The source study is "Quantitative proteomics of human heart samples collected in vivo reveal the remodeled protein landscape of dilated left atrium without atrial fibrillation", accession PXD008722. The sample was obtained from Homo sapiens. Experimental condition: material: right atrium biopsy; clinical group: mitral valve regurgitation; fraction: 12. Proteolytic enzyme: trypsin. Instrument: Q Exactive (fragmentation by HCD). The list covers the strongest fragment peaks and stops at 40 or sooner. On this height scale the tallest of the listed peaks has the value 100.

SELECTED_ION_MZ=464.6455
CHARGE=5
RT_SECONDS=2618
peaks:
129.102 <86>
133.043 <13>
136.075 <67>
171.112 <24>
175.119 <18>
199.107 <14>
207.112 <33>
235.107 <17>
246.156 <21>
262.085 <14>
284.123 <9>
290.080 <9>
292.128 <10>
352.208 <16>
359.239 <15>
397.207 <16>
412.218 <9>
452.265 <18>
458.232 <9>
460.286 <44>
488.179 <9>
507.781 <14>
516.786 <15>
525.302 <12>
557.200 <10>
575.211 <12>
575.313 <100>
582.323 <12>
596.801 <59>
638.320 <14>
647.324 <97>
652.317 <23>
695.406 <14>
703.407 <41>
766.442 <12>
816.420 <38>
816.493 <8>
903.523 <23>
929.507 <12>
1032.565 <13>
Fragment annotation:
mz,ion
133.04,imm. C(cam)
136.08,imm. Y
171.11,int GL
175.12,y1
199.11,int PT
207.11,a2
235.11,b2
246.16,y2
262.09,int TC[Carbamidomethyl]
284.12,int PGE
290.08,int C[Carbamidomethyl]E
292.13,b3
352.21,y6(2+)
359.24,y3
397.21,int PGEL
412.22,int KPGE
452.27,y8(2+)
460.29,y4
488.18,int PTC[Carbamidomethyl]E
507.78,y9-H2O(2+)
516.79,y9(2+)
575.21,int PTC[Carbamidomethyl]ES
575.31,y5
596.80,y10(2+)
638.32,y11-H2O(2+)
647.32,y11(2+)
703.41,y6
816.42,b8
816.49,y7
903.52,y8
929.51,b9
1032.57,y9
Leading candidate: YAGLKPGELPTC[Carbamidomethyl]ESLKDTIAR 99%
PTMs: carbamidomethylation on C12; Chemical formula: C101H167N27O33S; Monoisotopic mass: 2318.1940 Da; Explained intensity: 82%; Backbone bonds with an ion: 15 of 20; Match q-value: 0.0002; Taxon: Homo sapiens; Measured neutral mass: 2318.191 Da